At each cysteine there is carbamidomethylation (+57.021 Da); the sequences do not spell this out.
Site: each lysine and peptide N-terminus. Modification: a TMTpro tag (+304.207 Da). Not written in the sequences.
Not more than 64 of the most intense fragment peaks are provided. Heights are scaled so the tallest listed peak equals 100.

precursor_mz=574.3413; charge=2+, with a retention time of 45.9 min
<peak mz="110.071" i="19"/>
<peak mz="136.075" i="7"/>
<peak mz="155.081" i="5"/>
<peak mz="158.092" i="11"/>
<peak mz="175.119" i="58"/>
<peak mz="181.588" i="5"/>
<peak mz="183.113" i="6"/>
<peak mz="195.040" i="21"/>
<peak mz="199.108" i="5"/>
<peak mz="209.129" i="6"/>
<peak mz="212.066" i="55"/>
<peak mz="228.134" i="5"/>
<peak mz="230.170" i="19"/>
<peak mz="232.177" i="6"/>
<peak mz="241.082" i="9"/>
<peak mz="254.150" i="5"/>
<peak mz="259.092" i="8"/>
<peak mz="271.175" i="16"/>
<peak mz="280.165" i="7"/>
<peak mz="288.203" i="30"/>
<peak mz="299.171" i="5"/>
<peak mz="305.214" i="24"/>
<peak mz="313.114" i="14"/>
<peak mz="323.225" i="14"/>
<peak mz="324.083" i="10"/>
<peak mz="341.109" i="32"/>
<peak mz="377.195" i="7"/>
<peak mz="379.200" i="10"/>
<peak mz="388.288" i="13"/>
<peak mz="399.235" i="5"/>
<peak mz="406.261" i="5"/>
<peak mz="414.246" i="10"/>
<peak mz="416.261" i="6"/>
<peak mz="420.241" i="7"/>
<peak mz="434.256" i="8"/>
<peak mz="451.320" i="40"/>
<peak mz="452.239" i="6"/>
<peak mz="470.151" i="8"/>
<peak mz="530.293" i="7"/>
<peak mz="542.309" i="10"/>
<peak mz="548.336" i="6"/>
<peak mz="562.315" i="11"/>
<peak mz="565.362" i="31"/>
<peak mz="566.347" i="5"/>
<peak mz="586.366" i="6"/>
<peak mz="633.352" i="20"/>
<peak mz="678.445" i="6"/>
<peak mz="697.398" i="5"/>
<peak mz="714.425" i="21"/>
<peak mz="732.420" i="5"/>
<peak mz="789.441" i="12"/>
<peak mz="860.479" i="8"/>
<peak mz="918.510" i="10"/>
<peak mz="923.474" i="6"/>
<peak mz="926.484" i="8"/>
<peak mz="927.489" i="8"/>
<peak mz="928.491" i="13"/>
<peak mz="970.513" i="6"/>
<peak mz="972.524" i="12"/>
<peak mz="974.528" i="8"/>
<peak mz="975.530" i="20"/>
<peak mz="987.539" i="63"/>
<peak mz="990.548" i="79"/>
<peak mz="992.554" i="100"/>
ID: EQAVGAIR (almost certain, 99%)
Elemental formula: C43[13C]7H87N13[15N]2O15
Monoisotopic mass: 1146.6682 Da
Error: -0.1 ppm
Share of listed intensity explained: 26%
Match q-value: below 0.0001
Protein's organism: Mus musculus
Observed mass: 1146.668 Da
Peak annotations:
<peak mz="110.071" i="19"/> ?
<peak mz="136.075" i="7"/> ?
<peak mz="155.081" i="5"/> ?
<peak mz="158.092" i="11"/> y1-17
<peak mz="175.119" i="58"/> y1
<peak mz="181.588" i="5"/> ?
<peak mz="183.113" i="6"/> ?
<peak mz="195.040" i="21"/> ?
<peak mz="199.108" i="5"/> ?
<peak mz="209.129" i="6"/> ?
<peak mz="212.066" i="55"/> ?
<peak mz="228.134" i="5"/> int. AVG
<peak mz="230.170" i="19"/> ?
<peak mz="232.177" i="6"/> ?
<peak mz="241.082" i="9"/> ?
<peak mz="254.150" i="5"/> ?
<peak mz="259.092" i="8"/> ?
<peak mz="271.175" i="16"/> y2-17
<peak mz="280.165" i="7"/> ?
<peak mz="288.203" i="30"/> y2
<peak mz="299.171" i="5"/> int. QAV
<peak mz="305.214" i="24"/> cleaved tag
<peak mz="313.114" i="14"/> ?
<peak mz="323.225" i="14"/> ?
<peak mz="324.083" i="10"/> ?
<peak mz="341.109" i="32"/> ?
<peak mz="377.195" i="7"/> ?
<peak mz="379.200" i="10"/> ?
<peak mz="388.288" i="13"/> ?
<peak mz="399.235" i="5"/> y4-17
<peak mz="406.261" i="5"/> a1
<peak mz="414.246" i="10"/> ?
<peak mz="416.261" i="6"/> y4
<peak mz="420.241" i="7"/> ?
<peak mz="434.256" i="8"/> b1
<peak mz="451.320" i="40"/> ?
<peak mz="452.239" i="6"/> ?
<peak mz="470.151" i="8"/> ?
<peak mz="530.293" i="7"/> ?
<peak mz="542.309" i="10"/> ?
<peak mz="548.336" i="6"/> ?
<peak mz="562.315" i="11"/> b2
<peak mz="565.362" i="31"/> ?
<peak mz="566.347" i="5"/> ?
<peak mz="586.366" i="6"/> y6
<peak mz="633.352" i="20"/> b3
<peak mz="678.445" i="6"/> ?
<peak mz="697.398" i="5"/> y7-17
<peak mz="714.425" i="21"/> y7
<peak mz="732.420" i="5"/> b4
<peak mz="789.441" i="12"/> b5
<peak mz="860.479" i="8"/> b6
<peak mz="918.510" i="10"/> ?
<peak mz="923.474" i="6"/> ?
<peak mz="926.484" i="8"/> ?
<peak mz="927.489" i="8"/> ?
<peak mz="928.491" i="13"/> ?
<peak mz="970.513" i="6"/> ?
<peak mz="972.524" i="12"/> ?
<peak mz="974.528" i="8"/> ?
<peak mz="975.530" i="20"/> ?
<peak mz="987.539" i="63"/> ?
<peak mz="990.548" i="79"/> ?
<peak mz="992.554" i="100"/> ?

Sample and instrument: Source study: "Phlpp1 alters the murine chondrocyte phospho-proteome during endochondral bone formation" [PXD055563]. Derived from Mus musculus. The protein sample was treated with trypsin for digestion. What were the spectra measured on? Orbitrap Fusion Lumos.